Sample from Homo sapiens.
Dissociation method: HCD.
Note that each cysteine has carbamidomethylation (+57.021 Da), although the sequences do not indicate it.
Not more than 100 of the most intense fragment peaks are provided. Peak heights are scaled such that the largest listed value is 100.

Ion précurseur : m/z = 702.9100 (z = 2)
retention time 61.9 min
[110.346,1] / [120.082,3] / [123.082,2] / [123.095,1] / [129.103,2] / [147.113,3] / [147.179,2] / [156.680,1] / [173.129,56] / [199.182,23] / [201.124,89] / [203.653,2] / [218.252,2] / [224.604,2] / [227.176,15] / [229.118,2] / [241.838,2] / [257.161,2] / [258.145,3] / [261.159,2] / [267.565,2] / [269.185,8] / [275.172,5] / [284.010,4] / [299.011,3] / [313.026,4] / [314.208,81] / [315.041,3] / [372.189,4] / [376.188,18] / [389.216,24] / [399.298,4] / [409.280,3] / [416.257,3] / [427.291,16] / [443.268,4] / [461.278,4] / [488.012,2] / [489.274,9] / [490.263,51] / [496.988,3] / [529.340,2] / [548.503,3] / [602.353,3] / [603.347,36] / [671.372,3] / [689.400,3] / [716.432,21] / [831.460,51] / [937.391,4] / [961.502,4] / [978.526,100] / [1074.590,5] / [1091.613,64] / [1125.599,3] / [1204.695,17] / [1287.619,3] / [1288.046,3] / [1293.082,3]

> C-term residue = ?
Lysine [K].

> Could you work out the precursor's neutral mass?
Taking the proton mass 1.00728 off the m/z and then multiplying by 2 gives 1403.805 Da.

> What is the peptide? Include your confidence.
- SLILFDILTNQK: very strong

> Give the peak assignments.
m/z 147.113: y1
m/z 275.172: y2
m/z 389.216: y3
m/z 490.263: y4
m/z 603.347: y5
m/z 716.432: y6
m/z 831.460: y7
m/z 978.526: y8
m/z 1091.613: y9
m/z 1204.695: y10
m/z 201.124: b2
m/z 314.208: b3
m/z 427.291: b4
m/z 129.103: y1-H2O
m/z 257.161: y2-H2O
m/z 258.145: y2-NH3
m/z 372.189: y3-NH3
m/z 961.502: y8-NH3
m/z 1074.590: y9-NH3
m/z 409.280: b4-H2O
m/z 671.372: b6-H2O
m/z 173.129: a2
m/z 399.298: a4
m/z 199.182: internal-LI-CO
m/z 227.176: internal-LI
m/z 229.118: internal-DI
m/z 261.159: internal-LF
m/z 376.188: internal-LFD
m/z 489.274: internal-ILFD
m/z 120.082: imm(F)

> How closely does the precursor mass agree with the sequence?
The mass error is +2.2 ppm, as the calculated m/z is 702.9085.

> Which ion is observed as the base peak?
The ion y8 gives the peak at m/z 978.526; it corresponds to the last 8 residues (FDILTNQK), charge 1+.

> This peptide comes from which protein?
Triacylglycerol hydrolase DDHD2 (DDHD2, O94830), residues 354 to 365.